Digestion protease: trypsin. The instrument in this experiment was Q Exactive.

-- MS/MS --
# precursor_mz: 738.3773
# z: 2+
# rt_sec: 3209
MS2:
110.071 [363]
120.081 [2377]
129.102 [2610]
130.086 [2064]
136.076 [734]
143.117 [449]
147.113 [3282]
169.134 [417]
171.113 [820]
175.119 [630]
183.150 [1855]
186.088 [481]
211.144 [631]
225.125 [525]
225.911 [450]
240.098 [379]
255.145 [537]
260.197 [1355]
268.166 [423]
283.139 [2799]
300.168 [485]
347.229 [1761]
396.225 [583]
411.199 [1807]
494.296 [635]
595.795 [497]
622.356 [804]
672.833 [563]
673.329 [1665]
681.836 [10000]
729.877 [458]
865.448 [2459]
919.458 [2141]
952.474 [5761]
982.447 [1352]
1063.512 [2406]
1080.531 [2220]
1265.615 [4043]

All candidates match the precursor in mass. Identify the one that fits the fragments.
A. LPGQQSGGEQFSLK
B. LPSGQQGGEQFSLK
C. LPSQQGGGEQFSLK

LPGQQSGGEQFSLK, option A.

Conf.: 99%
Fragment assignments:
* 120.08 = F immonium
* 129.10 = y1-H2O
* 130.09 = y1-NH3
* 147.11 = y1
* 183.15 = a2
* 186.09 = GQ internal
* 211.14 = b2
* 260.20 = y2
* 268.17 = b3
* 283.14 = PGQ internal
* 347.23 = y3
* 396.23 = b4
* 411.20 = PGQQ internal
* 494.30 = y4
* 595.80 = y11-H2O^2
* 622.36 = y5
* 672.83 = y13-H2O^2
* 673.33 = y13-NH3^2
* 681.84 = y13^2
* 865.45 = y8
* 952.47 = y9
* 1063.51 = y10-NH3
* 1080.53 = y10
* 1265.62 = y12